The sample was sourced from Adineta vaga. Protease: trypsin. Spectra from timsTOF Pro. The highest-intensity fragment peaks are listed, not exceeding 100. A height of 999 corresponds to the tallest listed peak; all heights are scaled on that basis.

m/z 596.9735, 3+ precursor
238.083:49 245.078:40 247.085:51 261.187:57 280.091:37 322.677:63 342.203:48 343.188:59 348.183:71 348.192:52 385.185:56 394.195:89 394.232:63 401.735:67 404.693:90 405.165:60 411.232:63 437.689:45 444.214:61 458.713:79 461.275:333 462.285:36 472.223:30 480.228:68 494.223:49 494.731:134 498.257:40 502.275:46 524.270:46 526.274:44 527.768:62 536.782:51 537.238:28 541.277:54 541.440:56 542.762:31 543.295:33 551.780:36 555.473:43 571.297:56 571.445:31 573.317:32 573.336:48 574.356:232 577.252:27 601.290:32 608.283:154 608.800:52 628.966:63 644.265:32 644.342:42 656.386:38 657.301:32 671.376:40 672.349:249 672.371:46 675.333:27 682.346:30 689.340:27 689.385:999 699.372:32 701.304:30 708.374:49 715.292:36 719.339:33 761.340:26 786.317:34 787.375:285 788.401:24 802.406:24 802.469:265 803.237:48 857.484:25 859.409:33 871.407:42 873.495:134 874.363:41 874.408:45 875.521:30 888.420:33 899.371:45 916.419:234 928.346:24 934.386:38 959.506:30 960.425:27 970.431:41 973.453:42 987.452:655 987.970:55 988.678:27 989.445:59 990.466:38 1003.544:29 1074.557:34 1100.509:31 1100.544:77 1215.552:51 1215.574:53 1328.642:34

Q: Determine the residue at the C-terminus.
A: Lysine (K)

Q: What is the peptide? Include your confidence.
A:
1) WRDITDEAIDLISNK	almost certain

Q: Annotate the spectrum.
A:
internal-DE: 245.078
internal-IDL: 342.203
b2: 343.188
y3: 348.192
b6-18(2+): 385.185
b6(2+): 394.195
y7(2+): 401.735
b7(2+): 458.713
y4: 461.275
b8(2+): 494.223
b4: 571.297
y5: 574.356
y11-17(2+): 601.290
b10(2+): 608.283
y6-18: 671.376
b5: 672.349
y6: 689.385
b6: 787.375
y7: 802.469
y8: 873.495
a7: 888.420
b7: 916.419
b8-17: 970.431
b8: 987.452
b9: 1100.544
b10: 1215.574
b11: 1328.642

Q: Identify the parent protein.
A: Protein kinase C (QVE165_LOCUS34875, A0A815IJG1, Adineta steineri), residues 651 to 665; number of other genes with the same peptide: 4.

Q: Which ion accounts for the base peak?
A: The peak at m/z 689.385 belongs to y6, i.e. the last 6 residues (DLISNK), charge 1+.

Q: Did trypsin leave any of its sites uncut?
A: The enzyme failed to cut after R2, giving a count of 1.

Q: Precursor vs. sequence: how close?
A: Theory gives m/z 596.9757; the error is then -3.7 ppm.